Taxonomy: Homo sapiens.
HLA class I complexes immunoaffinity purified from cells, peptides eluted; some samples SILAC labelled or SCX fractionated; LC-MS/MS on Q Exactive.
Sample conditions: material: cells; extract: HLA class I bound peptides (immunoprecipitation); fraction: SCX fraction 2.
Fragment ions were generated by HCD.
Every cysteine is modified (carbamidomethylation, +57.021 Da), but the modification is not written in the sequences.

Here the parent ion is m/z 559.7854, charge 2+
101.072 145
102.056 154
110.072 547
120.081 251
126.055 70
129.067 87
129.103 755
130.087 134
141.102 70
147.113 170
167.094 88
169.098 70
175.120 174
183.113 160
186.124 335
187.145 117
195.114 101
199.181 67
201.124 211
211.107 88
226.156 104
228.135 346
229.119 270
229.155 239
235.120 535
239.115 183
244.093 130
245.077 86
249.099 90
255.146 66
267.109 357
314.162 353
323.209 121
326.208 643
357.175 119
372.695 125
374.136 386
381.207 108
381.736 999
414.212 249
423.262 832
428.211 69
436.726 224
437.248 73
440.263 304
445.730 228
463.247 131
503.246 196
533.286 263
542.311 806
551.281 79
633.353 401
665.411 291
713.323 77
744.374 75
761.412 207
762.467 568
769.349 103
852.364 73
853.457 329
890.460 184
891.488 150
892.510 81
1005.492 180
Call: LDEQGLCRK
Certainty: 99%
Also possible: nothing close
Mods: only the fixed ones
Precursor error: +1.1 ppm
Cleavages seen: 6 of 8
Protein's organism: Homo sapiens
Interpreted peaks:
- 147.113: y1
- 463.247: y3
- 633.353: y5
- 761.412: y6
- 381.207: y6²⁺
- 890.460: y7
- 445.730: y7²⁺
- 1005.492: y8
- 503.246: y8²⁺
- 229.119: b2
- 129.103: y1-H2O
- 130.087: y1-NH3
- 372.695: y6-NH3²⁺
- 436.726: y7-H2O²⁺
- 211.107: b2-H2O
- 201.124: a2
- 101.072: imm. Q
- 102.056: imm. E